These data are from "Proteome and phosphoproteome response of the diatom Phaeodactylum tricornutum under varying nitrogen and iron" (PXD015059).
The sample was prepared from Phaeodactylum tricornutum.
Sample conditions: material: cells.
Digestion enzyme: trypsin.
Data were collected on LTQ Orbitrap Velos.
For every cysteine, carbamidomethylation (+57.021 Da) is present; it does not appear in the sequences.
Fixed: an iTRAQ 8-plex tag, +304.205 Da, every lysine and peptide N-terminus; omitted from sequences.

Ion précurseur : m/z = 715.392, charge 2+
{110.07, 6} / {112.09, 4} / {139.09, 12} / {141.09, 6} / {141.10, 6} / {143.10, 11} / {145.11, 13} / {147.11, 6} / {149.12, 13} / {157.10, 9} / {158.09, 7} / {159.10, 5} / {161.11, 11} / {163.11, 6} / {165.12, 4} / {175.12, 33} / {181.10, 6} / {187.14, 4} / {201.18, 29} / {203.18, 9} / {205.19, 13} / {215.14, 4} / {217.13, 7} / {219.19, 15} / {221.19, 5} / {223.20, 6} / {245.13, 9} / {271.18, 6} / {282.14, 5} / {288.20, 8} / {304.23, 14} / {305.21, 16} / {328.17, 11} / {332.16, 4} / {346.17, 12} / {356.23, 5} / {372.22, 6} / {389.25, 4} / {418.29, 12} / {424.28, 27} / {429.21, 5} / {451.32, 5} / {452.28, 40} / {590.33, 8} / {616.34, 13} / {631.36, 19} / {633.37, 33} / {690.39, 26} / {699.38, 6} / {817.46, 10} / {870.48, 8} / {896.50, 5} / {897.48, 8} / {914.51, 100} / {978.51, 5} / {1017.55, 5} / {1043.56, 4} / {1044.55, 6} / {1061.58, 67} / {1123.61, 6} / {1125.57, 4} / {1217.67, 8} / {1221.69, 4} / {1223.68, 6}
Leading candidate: FPTM[+15.9949]PFTLR, probability 99%
Formula: C60[13C]7H104N15[15N]O16S
Calculated mass: 1428.7742 Da
Species: Phaeodactylum tricornutum
Neutral mass: 1428.769 Da
Order not fixed by the main ion series: P2-M4, P5-F6
Matched peaks:
{110.07, 6} unknown / {112.09, 4} imm(R-17) / {139.09, 12} unknown / {141.09, 6} unknown / {141.10, 6} unknown / {143.10, 11} unknown / {145.11, 13} unknown / {147.11, 6} unknown / {149.12, 13} unknown / {157.10, 9} unknown / {158.09, 7} y1-17 / {159.10, 5} unknown / {161.11, 11} unknown / {163.11, 6} unknown / {165.12, 4} unknown / {175.12, 33} y1 / {181.10, 6} unknown / {187.14, 4} unknown / {201.18, 29} unknown / {203.18, 9} unknown / {205.19, 13} unknown / {215.14, 4} unknown / {217.13, 7} unknown / {219.19, 15} unknown / {221.19, 5} unknown / {223.20, 6} unknown / {245.13, 9} unknown / {271.18, 6} y2-17 / {282.14, 5} unknown / {288.20, 8} y2 / {304.23, 14} unknown / {305.21, 16} unknown / {328.17, 11} int(PFT-18) / {332.16, 4} unknown / {346.17, 12} int(PFT) / {356.23, 5} unknown / {372.22, 6} y3-17 / {389.25, 4} y3 / {418.29, 12} unknown / {424.28, 27} a1 / {429.21, 5} unknown / {451.32, 5} unknown / {452.28, 40} b1 / {590.33, 8} unknown / {616.34, 13} y5-17 / {631.36, 19} unknown / {633.37, 33} y5 / {690.39, 26} unknown / {699.38, 6} unknown / {817.46, 10} y7-64 / {870.48, 8} unknown / {896.50, 5} unknown / {897.48, 8} unknown / {914.51, 100} y8-64 / {978.51, 5} y8 / {1017.55, 5} unknown / {1043.56, 4} unknown / {1044.55, 6} unknown / {1061.58, 67} unknown / {1123.61, 6} unknown / {1125.57, 4} unknown / {1217.67, 8} unknown / {1221.69, 4} unknown / {1223.68, 6} unknown